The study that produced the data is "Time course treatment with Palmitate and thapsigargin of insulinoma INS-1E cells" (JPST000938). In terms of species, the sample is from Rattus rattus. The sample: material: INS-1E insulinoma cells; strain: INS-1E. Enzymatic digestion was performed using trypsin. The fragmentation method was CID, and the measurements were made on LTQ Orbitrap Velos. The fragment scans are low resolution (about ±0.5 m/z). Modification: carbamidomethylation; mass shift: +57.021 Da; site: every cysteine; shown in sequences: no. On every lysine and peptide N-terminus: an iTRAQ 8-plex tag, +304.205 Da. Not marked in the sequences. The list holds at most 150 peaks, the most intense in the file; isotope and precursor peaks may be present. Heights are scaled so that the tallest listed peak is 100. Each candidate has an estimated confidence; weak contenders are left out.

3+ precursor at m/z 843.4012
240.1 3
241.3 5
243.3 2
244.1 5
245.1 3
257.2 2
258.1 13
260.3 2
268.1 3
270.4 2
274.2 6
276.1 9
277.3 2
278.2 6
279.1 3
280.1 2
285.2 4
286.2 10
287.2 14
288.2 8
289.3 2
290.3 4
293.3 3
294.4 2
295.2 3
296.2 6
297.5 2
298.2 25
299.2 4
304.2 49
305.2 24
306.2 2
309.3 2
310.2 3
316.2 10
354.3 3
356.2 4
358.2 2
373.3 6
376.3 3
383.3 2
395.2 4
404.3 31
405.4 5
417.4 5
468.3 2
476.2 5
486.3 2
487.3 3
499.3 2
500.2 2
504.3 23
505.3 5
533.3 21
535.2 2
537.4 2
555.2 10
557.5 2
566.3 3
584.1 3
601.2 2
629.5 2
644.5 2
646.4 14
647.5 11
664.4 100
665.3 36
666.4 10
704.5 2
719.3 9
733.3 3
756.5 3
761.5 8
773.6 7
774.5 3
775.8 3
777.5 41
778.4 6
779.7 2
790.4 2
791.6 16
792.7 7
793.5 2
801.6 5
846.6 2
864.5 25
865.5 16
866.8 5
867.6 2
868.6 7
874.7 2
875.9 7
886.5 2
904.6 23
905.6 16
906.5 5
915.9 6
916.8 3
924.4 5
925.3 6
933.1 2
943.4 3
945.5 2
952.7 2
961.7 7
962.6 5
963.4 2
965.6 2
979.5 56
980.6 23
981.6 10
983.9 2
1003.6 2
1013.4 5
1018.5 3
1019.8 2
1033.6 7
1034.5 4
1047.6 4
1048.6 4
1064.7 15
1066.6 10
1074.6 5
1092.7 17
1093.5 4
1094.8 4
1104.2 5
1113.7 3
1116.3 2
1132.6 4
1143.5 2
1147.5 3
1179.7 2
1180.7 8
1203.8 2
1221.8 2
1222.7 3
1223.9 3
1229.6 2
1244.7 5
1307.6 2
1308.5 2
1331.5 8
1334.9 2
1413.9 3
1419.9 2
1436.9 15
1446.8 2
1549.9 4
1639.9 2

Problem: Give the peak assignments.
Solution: 664.4 y5; 979.5 y8; 304.2 y2; 777.5 y6; 665.3 y5+i; 404.3 b1; 864.5 y7; 904.6 b6; 504.3 y4; 980.6 y8+i; 533.3 b2; 1092.7 y9; 865.5 y7+i; 791.6 b5; 905.6 b6+i; 1064.7 b7; 1436.9 b10; 287.2 y2-NH3; 646.4 y5-H2O; 286.2 y2-H2O; 719.3 b10^2; 792.7 b5+i; 778.4 y6+i; 417.4 y3; 405.4 b1+i; 1093.5 y9+i; 1549.9 b11; 486.3 y4-H2O; 1179.7 b8; 704.5 b4

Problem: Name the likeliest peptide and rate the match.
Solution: VENGSLCDQEIDSICSIER
Confidence: confident
Close rivals: none in contention